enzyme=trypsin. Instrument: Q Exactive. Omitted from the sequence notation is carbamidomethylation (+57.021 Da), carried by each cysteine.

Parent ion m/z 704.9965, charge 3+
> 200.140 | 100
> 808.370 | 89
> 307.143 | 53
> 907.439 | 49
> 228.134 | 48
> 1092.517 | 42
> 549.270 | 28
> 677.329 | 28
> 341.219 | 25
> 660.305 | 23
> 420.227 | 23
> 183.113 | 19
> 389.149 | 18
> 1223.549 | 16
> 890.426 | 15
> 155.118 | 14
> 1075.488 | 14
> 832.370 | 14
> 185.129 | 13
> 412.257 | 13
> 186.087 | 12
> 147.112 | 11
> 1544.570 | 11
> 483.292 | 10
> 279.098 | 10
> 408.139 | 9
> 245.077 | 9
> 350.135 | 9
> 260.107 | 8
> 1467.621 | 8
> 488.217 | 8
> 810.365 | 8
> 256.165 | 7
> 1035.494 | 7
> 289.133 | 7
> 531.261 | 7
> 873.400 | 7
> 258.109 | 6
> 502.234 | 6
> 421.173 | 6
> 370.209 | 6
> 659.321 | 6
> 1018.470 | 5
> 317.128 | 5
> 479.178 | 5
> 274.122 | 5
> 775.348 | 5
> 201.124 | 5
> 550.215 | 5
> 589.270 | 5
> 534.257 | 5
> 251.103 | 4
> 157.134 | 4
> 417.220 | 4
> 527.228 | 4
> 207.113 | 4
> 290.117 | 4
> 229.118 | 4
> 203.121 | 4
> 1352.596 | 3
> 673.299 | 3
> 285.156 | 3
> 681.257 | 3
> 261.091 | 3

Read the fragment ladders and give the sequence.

The precursor appears at m/z 704.9965 with charge 3+; its neutral mass is 2111.968 Da.

y ladder (C-terminus first), start = water + proton (19.018):
y1 147.112: +128.094 = K
y2 307.143: +160.031 = C(+57.02)
y3 420.227: +113.084 = L/I
y4 549.270: +129.043 = E
y5 677.329: +128.059 = Q
y6 808.370: +131.041 = M
y7 907.439: +99.069 = V
y8 1035.494: +128.055 = Q
y9 1092.517: +57.023 = G
y10 1223.549: +131.032 = M
y11 1352.596: +129.047 = E
y12 1467.621: +115.025 = D
Last y -> MH+ (whole peptide): 645.35 = a gap, not read here

Starting from a proton (1.007), the b series reads from the N-terminus:
b2 228.134: +227.127 = a mass that would fit A + R, or L/I + N, or Q + V
b3 341.219: +113.085 = L/I
b4 412.257: +71.038 = A
b5 483.292: +71.035 = A
b? 890.426: +407.134 = a gap, not read here

Given the precursor mass, the b ion at 483.292 and the y ion at 1467.621 break bonds that are 163.07 apart: Y

Together the steps give [227.127]LAAYDEMGQVMQELCK, with each open stretch written as its mass. Mass does not tell L from I, so L stands for either.

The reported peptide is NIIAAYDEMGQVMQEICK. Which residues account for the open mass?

NI weighs 227.127, for the gap of 227.127.
Calculated mass 2111.969 Da; observed 2111.968 Da.

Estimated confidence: very high
Identified fragments: {"a2": 200.140, "y6": 808.370, "y2": 307.143, "y7": 907.439, "b2": 228.134, "y9": 1092.517, "y4": 549.270, "y5": 677.329, "b3": 341.219, "y5-17": 660.305, "y3": 420.227, "MQE internal": 389.149, "y10": 1223.549, "b8": 890.426, "y9-17": 1075.488, "IA internal": 185.129, "b4": 412.257, "GQ internal": 186.087, "y1": 147.112, "b5": 483.292, "YD internal": 279.098, "YDE internal": 408.139, "DE internal": 245.077, "AYD internal": 350.135, "MQ internal": 260.107, "y12": 1467.621, "VMQE internal": 488.217, "IAA internal": 256.165, "y8": 1035.494, "y2-18": 289.133, "y4-18": 531.261, "b8-17": 873.400, "QE internal": 258.109, "MQEI internal": 502.234, "AAYD internal": 421.173, "y5-18": 659.321, "y8-17": 1018.470, "MGQ internal": 317.128, "AYDE internal": 479.178, "IC internal": 274.122, "YD-28 internal": 251.103, "IA-28 internal": 157.134, "y2-17": 290.117, "y11": 1352.596, "GQV internal": 285.156, "EM internal": 261.091}